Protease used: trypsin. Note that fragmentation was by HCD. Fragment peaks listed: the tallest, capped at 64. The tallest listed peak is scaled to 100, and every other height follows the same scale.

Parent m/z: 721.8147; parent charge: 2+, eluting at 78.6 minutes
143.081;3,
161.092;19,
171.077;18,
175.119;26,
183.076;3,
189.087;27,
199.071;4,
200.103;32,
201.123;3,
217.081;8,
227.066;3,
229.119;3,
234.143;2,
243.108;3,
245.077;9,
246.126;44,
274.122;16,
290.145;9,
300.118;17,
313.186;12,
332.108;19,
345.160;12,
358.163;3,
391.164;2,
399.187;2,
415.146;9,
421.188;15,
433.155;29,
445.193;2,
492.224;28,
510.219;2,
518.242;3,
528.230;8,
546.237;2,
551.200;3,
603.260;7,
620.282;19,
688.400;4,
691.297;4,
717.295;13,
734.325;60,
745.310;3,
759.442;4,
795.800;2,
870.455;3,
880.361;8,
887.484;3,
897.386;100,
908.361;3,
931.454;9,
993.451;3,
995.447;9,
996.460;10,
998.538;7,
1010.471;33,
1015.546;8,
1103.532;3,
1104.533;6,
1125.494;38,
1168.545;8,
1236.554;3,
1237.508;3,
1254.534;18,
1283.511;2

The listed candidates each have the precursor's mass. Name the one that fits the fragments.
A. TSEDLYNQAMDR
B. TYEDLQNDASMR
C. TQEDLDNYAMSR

Pick A, TSEDLYNQAMDR.

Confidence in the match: secure, 99%
Peak annotations: 161.092 = a2 | 171.077 = b2-H2O | 175.119 = y1 | 189.087 = b2 | 199.071 = internal-SE-H2O | 200.103 = internal-QA | 201.123 = internal-DL-CO | 217.081 = internal-SE | 227.066 = internal-ED-H2O | 229.119 = internal-DL | 243.108 = internal-NQ | 245.077 = internal-ED | 290.145 = y2 | 300.118 = b3-H2O | 332.108 = internal-SED | 358.163 = internal-EDL | 415.146 = b4-H2O | 421.188 = y3 | 433.155 = b4 | 445.193 = internal-SEDL | 492.224 = y4 | 518.242 = a5 | 528.230 = b5-H2O | 546.237 = b5 | 603.260 = y5-NH3 | 620.282 = y5 | 691.297 = b6-H2O | 717.295 = y6-NH3 | 734.325 = y6 | 880.361 = y7-NH3 | 897.386 = y7 | 993.451 = y8-NH3 | 1010.471 = y8 | 1125.494 = y9 | 1237.508 = y10-NH3 | 1254.534 = y10